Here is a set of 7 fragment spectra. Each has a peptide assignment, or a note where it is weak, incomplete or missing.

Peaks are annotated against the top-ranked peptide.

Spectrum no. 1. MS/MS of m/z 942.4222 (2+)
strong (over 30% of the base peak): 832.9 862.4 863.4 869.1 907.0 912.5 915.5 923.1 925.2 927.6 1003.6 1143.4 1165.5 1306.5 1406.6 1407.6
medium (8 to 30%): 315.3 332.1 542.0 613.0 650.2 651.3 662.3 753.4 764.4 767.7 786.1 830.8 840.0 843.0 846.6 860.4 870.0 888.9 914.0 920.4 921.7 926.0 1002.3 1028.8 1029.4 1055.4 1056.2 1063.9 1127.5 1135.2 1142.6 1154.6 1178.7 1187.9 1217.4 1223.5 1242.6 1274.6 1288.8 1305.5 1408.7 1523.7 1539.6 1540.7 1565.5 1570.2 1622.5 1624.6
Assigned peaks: y9+ = 1142.6; y10+ +Y = 1305.5; y11+ +T = 1406.6; y15++ = 914.0; b4+ = 315.3; b13+ = 1539.6; b9-NH3+ = 1002.3; b10-NH3+ = 1165.5; y11+ isotope = 1407.6
Candidate sequences:
  GAEGYTYNYYEDLTPK: 70%
  other: 30%

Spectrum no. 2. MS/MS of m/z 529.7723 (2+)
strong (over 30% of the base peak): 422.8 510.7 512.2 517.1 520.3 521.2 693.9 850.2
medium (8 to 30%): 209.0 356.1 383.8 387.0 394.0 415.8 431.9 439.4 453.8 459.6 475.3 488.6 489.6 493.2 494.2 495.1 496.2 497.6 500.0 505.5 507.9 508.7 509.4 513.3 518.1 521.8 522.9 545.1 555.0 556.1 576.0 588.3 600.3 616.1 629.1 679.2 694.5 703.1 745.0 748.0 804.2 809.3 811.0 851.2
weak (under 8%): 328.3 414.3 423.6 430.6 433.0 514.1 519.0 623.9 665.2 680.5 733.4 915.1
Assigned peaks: y5+ = 545.1; y6+ +A = 616.1; y7+ +S = 703.1; y8+ +F = 850.2; y9++ +H = 494.2; b2+ +AH = 209.0; b3+ +F = 356.1; a3+ = 328.3; precursor-H2O++ = 520.3; y8+ isotope = 851.2
Candidate sequences:
  AHFSAPSSVR: 70%
  other: 30%

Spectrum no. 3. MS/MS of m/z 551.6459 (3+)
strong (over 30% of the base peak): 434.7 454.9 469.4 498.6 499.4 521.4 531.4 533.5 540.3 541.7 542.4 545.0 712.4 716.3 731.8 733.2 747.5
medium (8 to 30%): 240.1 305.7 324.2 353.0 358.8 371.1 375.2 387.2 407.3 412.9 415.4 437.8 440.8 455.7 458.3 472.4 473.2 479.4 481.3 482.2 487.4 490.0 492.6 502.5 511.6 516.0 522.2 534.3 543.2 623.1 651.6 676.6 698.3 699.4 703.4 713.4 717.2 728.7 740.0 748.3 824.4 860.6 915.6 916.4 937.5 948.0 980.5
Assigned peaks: y6+ = 716.3; y6++ = 358.8; y7++ +L = 415.4; y9++ +VI = 521.4; b4+ = 387.2; b8+ = 824.4; b8++ = 412.9; b9+ +L = 937.5; b9++ = 469.4; b14++ = 740.0; y6-H2O+ = 698.3; y6-H2O+ isotope = 699.4; y6+ isotope = 717.2
Candidate sequences:
  VESAKPVILPSEVER: 45%
  other: 55%

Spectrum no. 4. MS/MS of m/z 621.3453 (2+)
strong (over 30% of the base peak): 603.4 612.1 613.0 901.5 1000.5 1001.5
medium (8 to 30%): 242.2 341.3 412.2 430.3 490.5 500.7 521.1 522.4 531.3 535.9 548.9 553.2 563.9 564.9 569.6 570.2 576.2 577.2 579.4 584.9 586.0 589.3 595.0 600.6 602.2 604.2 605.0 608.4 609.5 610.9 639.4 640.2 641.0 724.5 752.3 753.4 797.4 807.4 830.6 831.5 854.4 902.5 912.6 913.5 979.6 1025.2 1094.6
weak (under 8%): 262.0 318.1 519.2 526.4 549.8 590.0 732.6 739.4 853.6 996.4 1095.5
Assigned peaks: y3+ +NGK = 318.1; y5+ +DG = 490.5; y6+ +I = 603.4; y8+ +QV = 830.6; y9+ +A = 901.5; b3+ +VLQ = 341.3; b4+ +A = 412.2; b6+ +QV = 639.4; b7+ +I = 752.3; b5-H2O+ = 522.4; precursor-H2O++ = 612.1; y6+ isotope = 604.2; b7+ isotope = 753.4; y8+ isotope = 831.5; y9+ isotope = 902.5
Candidate sequences:
  VLQAQVIDGNGK: 60%
  NFNIIHNQLK at M+1: 5%
  other: 35%
More than one peptide fits the precursor and some of the fragments.

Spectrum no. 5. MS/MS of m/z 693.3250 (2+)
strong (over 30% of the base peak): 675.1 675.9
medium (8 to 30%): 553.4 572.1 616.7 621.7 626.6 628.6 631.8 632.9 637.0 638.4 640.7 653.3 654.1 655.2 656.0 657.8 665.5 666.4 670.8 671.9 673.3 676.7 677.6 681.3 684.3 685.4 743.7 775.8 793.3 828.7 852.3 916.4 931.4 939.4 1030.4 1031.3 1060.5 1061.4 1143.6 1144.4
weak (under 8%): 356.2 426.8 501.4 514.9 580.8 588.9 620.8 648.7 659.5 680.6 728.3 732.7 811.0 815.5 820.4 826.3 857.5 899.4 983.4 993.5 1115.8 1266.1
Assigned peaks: y6+ = 728.3; y7+ +S = 815.5; y8+ +T = 916.4; y9+ +N = 1030.4; y10+ +I = 1143.6; b3+ +EII = 356.2; y8-NH3+ = 899.4; b5-H2O+ = 553.4; precursor-H2O++ = 684.3; y9+ isotope = 1031.3; y10+ isotope = 1144.4
Candidate sequences:
  EIINTSTSDYDK: 90%

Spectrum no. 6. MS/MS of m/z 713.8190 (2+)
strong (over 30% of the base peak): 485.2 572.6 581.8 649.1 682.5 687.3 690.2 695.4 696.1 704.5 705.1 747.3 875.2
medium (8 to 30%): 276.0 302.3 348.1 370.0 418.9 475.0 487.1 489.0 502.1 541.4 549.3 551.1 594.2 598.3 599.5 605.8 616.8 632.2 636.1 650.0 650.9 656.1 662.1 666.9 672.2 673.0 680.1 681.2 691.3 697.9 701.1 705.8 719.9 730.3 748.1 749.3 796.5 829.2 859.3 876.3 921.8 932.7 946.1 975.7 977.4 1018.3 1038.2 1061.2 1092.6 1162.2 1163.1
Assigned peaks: y2+ +EK = 276.0; y6+ = 690.2; y7+ +G = 747.3; y8+ +Q = 875.2; y9+ +A = 946.1; y10+ +D = 1061.2; y11+ +T = 1162.2; y11++ = 581.8; y12++ +T = 632.2; b6+ = 680.1; b10+ = 1038.2; y6-H2O+ = 672.2; b3-H2O+ = 348.1; b6-H2O+ = 662.1; precursor-H2O++ = 705.1; y6+ isotope = 691.3; y8+ isotope = 876.3; y11+ isotope = 1163.1
Candidate sequences:
  YTTDAQGGDEIEK: 95%

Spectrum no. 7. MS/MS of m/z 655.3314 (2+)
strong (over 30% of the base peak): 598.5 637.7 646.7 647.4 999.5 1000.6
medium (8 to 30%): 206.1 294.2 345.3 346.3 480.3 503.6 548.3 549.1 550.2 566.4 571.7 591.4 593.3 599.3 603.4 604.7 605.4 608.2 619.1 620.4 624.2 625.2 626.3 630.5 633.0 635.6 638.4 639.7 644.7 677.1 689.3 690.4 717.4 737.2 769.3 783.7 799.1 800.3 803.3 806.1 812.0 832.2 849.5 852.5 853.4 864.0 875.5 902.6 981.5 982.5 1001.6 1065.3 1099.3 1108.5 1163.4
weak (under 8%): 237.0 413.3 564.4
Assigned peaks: nothing assigned
Candidate sequences: no peptide assigned

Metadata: The sample was taken from Ceratopteris richardii. Cleaved with trypsin. The peptides were measured on Orbitrap Fusion. Fragment m/z values are accurate only to about 0.5.